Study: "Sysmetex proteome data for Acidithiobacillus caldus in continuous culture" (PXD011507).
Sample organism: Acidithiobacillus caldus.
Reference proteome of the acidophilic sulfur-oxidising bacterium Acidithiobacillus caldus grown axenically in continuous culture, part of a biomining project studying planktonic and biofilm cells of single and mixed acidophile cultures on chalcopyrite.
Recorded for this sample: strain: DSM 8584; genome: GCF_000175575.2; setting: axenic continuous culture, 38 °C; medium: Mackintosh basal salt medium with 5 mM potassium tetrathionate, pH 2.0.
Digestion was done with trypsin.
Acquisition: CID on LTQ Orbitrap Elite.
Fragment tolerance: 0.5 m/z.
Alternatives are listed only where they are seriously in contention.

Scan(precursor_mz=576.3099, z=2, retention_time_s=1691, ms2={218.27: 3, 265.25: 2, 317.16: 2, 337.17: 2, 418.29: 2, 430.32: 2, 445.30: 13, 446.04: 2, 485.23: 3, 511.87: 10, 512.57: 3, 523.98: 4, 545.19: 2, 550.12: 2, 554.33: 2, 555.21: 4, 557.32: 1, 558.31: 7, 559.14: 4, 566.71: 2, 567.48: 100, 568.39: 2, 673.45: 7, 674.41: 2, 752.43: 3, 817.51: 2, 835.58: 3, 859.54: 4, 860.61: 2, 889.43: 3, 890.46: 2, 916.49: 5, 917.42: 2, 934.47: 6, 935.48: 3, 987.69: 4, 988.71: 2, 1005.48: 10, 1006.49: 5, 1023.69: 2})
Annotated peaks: 218.27 y2; 418.29 y4; 673.45 y6; 859.54 y8; 511.87 y9(2+); 934.47 b8; 1005.48 b9; 916.49 b8-H2O; 567.48 precursor-H2O(2+); 674.41 y6 13C; 860.61 y8 13C; 935.48 b8 13C; 1006.49 b9 13C
Call: EYADRVTVAK
P(correct): 99%
Modified residues: none
Chemical formula: C50H82N14O17
Precursor mass error: +6.1 ppm
Bonds covered: 6 of 9
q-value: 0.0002
From protein: Thioredoxin (BAE27_12765, A0A1E7YK87)
Organism: Acidithiobacillus caldus